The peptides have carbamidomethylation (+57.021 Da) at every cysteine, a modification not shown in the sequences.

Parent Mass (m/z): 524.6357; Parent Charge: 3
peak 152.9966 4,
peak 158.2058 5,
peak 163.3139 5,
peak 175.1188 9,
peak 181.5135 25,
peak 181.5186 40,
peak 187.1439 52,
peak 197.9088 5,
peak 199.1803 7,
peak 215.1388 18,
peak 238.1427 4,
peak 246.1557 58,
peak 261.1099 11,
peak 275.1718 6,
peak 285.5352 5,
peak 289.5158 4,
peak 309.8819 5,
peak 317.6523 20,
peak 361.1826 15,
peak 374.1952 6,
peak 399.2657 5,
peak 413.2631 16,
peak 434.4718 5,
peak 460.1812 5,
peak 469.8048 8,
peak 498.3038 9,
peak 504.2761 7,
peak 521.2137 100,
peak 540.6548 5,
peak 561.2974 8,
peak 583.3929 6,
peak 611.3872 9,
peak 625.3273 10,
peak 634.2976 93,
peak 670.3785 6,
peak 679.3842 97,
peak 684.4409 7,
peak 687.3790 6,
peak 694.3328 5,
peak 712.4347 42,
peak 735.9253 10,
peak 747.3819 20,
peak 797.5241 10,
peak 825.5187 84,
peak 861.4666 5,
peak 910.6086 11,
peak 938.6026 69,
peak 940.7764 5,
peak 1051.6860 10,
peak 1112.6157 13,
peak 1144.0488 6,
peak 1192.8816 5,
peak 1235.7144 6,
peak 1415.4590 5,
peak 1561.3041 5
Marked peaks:
m/z 175.1188: y1
m/z 187.1439: a2
m/z 215.1388: b2
m/z 246.1557: y2
m/z 261.1099: y4²⁺
m/z 317.6523: y5²⁺
m/z 361.1826: y3
m/z 374.1952: y6²⁺
m/z 413.2631: b7²⁺
m/z 469.8048: b8²⁺
m/z 498.3038: LRVE internal
m/z 521.2137: y4
m/z 583.3929: b5
m/z 634.2976: y5
m/z 670.3785: y11-H2O²⁺
m/z 679.3842: y11²⁺
m/z 684.4409: a6
m/z 712.4347: b6
m/z 735.9253: y12²⁺
m/z 747.3819: y6
m/z 797.5241: a7
m/z 825.5187: b7
m/z 910.6086: a8
m/z 938.6026: b8
m/z 1051.6860: b9
Match: TLLRVELLLCDAR
Match confidence: 99%
Modifications: only the fixed ones
Molecular formula: C68H122N20O20S
Calculated mass: 1570.8865 Da
Error: -0.8 ppm
Intensity explained: 77%
From protein: Protein kinase domain-containing protein (CHLRE_01g046052v5, A0A2K3E7Q9)

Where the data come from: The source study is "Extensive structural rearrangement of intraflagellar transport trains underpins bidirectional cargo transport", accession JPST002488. The biological source of the sample is Chlamydomonas reinhardtii. Conditions of this sample: strain: CC-4422 (dhc1b-3, mt+); genotype: dhc1b-3 temperature-sensitive dynein-2 heavy chain mutant; material: cilia; treatment: 34 °C for 10 hours, in situ DSSO cross-linking; medium: Tris-acetate-phosphate (TAP); extract: DSSO cross-linked peptides, size exclusion chromatography fraction; fraction: SEC C4. Protease for the digest: trypsin. Instrument | Orbitrap Eclipse.